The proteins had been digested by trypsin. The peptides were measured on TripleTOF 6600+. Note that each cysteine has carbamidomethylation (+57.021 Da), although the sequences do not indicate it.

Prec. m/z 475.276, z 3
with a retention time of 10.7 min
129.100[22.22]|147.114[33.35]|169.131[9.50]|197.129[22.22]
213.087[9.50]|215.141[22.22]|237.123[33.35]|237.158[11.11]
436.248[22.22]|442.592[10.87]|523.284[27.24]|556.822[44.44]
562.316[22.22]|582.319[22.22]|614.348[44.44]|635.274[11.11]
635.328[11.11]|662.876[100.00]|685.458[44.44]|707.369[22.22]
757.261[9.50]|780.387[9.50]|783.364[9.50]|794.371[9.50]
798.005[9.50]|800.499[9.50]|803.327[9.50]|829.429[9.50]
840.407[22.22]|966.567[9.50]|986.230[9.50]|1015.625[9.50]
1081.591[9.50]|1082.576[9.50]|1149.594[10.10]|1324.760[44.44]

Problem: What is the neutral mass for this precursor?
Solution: 1422.806 Da = 3 × (m/z − 1.00728).

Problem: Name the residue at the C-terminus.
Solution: Lysine (K)

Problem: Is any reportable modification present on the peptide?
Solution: Modifications to report: none.

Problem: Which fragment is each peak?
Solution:
147.114  y1
800.499  y7
1015.625  y9
614.348  y11++
1324.760  y12
662.876  y12++
197.129  b2
1149.594  b11
169.131  a2

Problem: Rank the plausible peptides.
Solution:
1. VPDPSKVTDPIKK: almost certain

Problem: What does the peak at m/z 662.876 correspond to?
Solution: The ion y12++ gives the peak at m/z 662.876; it corresponds to the last 12 residues (PDPSKVTDPIKK), charge 2+.

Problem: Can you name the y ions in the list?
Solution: y1, y7, y9, y11 and y12.

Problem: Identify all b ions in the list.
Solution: b2 and b11.

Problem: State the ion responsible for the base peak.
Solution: m/z 662.876: y12++, the last 12 residues (PDPSKVTDPIKK), charge 2+.